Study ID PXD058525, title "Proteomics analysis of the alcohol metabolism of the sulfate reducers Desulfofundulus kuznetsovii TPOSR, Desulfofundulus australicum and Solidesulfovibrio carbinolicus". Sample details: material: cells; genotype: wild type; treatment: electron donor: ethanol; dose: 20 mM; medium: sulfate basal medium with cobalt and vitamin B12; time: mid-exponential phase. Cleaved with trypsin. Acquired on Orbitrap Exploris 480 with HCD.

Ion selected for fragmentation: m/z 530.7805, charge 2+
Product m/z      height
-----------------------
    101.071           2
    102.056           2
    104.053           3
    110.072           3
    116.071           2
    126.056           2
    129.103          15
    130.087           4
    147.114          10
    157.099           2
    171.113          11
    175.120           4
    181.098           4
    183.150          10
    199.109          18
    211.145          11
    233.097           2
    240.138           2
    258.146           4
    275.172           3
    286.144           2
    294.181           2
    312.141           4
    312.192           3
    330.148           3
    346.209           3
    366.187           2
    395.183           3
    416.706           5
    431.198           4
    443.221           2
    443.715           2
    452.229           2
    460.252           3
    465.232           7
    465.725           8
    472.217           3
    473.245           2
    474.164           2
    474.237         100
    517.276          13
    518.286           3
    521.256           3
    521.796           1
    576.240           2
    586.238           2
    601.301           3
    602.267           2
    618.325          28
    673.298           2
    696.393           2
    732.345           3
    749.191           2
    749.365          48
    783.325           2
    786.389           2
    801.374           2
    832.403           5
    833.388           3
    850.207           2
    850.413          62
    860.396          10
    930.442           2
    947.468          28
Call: IPTMTGNAQK
Match confidence: secure
Modified residues: none
Elemental formula: C44H77N13O15S
Calculated monoisotopic mass: 1059.5383 Da
Mass error: +7.7 ppm
Intensity explained: 87%
Bond coverage: 9 of 9
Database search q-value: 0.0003
From protein: L-threonine dehydrogenase (C3Y92_00550, A0A4P6HFU0)
Observed mass: 1059.546 Da
Cleavage: one end was not made by the enzyme
Matched peaks:
* 101.07 = imm. Q
* 104.05 = imm. M
* 129.10 = y1-H2O
* 130.09 = y1-NH3
* 147.11 = y1
* 171.11 = int PT-CO
* 181.10 = int PT-H2O
* 183.15 = a2
* 199.11 = int PT
* 211.15 = b2
* 233.10 = int TM
* 258.15 = y2-NH3
* 275.17 = y2
* 294.18 = b3-H2O
* 312.14 = int PTM-H2O
* 312.19 = b3
* 330.15 = int PTM
* 346.21 = y3
* 416.71 = y8-H2O 2+
* 431.20 = int PTMT
* 443.22 = y4-NH3
* 460.25 = y4
* 465.23 = y9-H2O 2+
* 465.73 = y9-NH3 2+
* 474.24 = y9 2+
* 517.28 = y5
* 601.30 = b6
* 602.27 = int PTMTGN
* 618.33 = y6
* 732.35 = y7-NH3
* 749.37 = y7
* 786.39 = b8
* 832.40 = y8-H2O
* 833.39 = y8-NH3
* 850.41 = y8
* 930.44 = y9-NH3
* 947.47 = y9